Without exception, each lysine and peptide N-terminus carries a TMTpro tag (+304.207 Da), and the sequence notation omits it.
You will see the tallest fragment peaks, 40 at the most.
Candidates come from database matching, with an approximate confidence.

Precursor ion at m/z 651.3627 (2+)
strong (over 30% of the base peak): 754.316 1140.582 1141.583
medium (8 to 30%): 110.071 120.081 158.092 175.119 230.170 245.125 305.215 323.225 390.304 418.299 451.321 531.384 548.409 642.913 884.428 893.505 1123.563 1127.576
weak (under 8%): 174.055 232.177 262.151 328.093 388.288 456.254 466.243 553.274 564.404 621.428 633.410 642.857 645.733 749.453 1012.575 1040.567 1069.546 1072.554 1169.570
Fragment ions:
175.119,y1 +R
262.151,y2 +S
466.243,y4 +GF
553.274,y5 +S
884.428,y7 +LW(+31.99)
418.299,b1 +I
531.384,b2 +L
749.453,b3 +W(+31.99)
893.505,b5 +SG
1040.567,b6 +F
158.092,y1-NH3
245.125,y2-NH3
754.316,y6-NH3
390.304,a1
1012.575,a6
120.081,immonium F
305.215,cleaved tag
Putative peptide: ILW(+31.99)SGFSR
Posterior probability: 0.90
Calculated mass: 1300.7100 Da; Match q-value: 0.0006; From protein: Extracellular calcium-sensing receptor (Casr, Q9QY96); Location: 528-535; Observed mass: 1300.711 Da; Order taken from the database: none

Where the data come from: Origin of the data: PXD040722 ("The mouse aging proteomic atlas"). Species: Mus musculus. Recorded for this sample: strain: C57BL/6J; genotype: wild type; mixed in run: ages 6, 15, 24 and 30 months. The sample was digested using trypsin. The data come from Orbitrap Fusion Lumos.